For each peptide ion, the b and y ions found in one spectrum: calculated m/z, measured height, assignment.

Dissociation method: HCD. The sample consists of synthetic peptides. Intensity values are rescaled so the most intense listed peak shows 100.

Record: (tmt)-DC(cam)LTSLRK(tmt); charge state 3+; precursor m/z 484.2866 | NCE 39
323.234   7% y(3)++
345.197   76% b(1)
366.750   7% y(4)++
376.276   100% y(1)
417.274   8% y(5)++
473.816   10% y(6)++
505.228   77% b(2)
538.292   19% b(7)++
553.831   88% y(7)++
618.312   40% b(3)
719.360   16% b(4)
806.392   19% b(5)
833.541   5% y(5)
919.476   4% b(6)

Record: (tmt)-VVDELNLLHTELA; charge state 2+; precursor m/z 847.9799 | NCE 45
203.139   3% y(2)
329.239   39% b(1)
428.307   20% b(2)
543.334   73% b(3)
570.288   1% y(5)
672.377   96% b(4)
785.461   54% b(5)
899.504   100% b(6)
1012.588   22% b(7)
1125.672   4% b(8)

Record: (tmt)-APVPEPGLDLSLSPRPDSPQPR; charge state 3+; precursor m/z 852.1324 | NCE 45
175.119   16% y(1)
272.172   23% y(2)
301.207   94% b(1)
398.260   32% b(2)
497.328   49% b(3)
568.794   2% y(10)++
584.315   100% y(5)
594.381   1% b(4)
625.336   3% y(11)++
668.852   2% y(12)++
699.342   3% y(6)
723.424   26% b(5)
725.394   15% y(13)++
782.908   2% y(14)++
796.395   20% y(7)
867.960   1% y(16)++
877.498   5% b(7)
916.487   9% y(17)++
1029.534   4% y(19)++
1049.549   1% y(9)
1105.609   5% b(9)
1190.639   2% b(21)++
1249.665   9% y(11)
1449.781   1% y(13)

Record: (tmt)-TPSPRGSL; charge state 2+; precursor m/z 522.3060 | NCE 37
132.102   15% y(1)
219.134   15% y(2)
276.155   4% y(3)
331.218   81% b(1)
357.201   2% y(7)++
384.732   41% b(5)++
413.243   7% b(6)++
456.759   21% b(7)++
515.303   81% b(3)
529.309   11% y(5)
612.355   1% b(4)
616.341   4% y(6)
713.394   100% y(7)

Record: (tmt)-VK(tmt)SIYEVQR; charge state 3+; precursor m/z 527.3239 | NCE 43
175.119   100% y(1)
303.178   11% y(2)
329.239   23% b(1)
343.752   14% b(2)++
387.268   48% b(3)++
402.246   44% y(3)
443.810   73% b(4)++
525.342   58% b(5)++
531.289   10% y(4)
589.863   84% b(6)++
626.367   15% y(8)++
639.397   6% b(7)++
686.497   2% b(2)
694.352   20% y(5)
773.529   4% b(3)
807.436   6% y(6)
886.613   2% b(4)
894.468   12% y(7)
1049.676   2% b(5)
1178.719   3% b(6)
1251.726   4% y(8)

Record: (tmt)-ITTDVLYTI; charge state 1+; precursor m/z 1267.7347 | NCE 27
343.254   15% b(1)
444.302   10% b(2)
545.350   9% b(3)
660.377   66% b(4)
759.445   70% b(5)
872.529   100% b(6)
925.488   1% y(8)
1035.592   79% b(7)
1136.640   39% b(8)